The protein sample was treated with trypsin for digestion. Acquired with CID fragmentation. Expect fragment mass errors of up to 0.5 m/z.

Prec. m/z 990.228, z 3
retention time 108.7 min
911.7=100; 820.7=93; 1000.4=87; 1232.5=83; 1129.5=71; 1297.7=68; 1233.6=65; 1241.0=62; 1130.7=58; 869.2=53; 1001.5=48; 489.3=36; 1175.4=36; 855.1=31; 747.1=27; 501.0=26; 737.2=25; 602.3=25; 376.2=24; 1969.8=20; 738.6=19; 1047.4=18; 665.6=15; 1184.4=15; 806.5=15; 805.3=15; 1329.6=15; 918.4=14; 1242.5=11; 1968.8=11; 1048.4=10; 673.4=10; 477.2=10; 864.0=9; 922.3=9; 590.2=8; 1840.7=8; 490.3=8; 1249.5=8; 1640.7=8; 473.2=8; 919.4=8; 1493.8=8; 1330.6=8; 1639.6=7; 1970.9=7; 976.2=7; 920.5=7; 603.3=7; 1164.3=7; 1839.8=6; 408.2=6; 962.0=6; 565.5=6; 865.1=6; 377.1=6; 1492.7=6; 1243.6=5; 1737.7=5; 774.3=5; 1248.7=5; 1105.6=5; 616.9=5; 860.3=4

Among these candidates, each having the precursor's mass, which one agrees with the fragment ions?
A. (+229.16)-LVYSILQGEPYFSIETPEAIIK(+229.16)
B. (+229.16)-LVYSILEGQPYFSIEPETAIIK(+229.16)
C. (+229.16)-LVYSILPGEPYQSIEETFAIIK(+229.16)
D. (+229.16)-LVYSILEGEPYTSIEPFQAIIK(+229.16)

B: (+229.16)-LVYSILEGQPYFSIEPETAIIK(+229.16). Number of matched b and y ions: 22 for A, 24 for B, 8 for C and 12 for D.

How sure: 99%
Ion assignments: 376.2: y_1, 377.1: y_1 iso1, 489.3: y_2, 490.3: y_2 iso1, 501.0: y_7++, 565.5: y_8++, 602.3: y_3, 603.3: y_3 iso1, 665.6: y_10++ or b_10++, 673.4: y_4, 738.6: y_11++ or b_11-NH3++, 747.1: b_11++, 774.3: y_5, 805.3: b_5, 820.7: y_12++ or b_12++, 855.1: b_13-H2O++, 864.0: b_13++, 869.2: y_13++, 918.4: b_6, 919.4: b_6 iso1, 962.0: y_15++, 1000.4: y_7, 1001.5: y_7 iso1, 1047.4: b_7, 1048.4: b_7 iso1, 1129.5: y_8, 1130.7: y_8 iso1, 1184.4: b_19++, 1232.5: b_9, 1233.6: b_9 iso1, 1241.0: b_20++, 1242.5: y_9, 1243.6: y_9 iso1, 1329.6: y_10 or b_10, 1492.7: b_11, 1839.8: b_14, 1840.7: b_14 iso1, 1968.8: b_15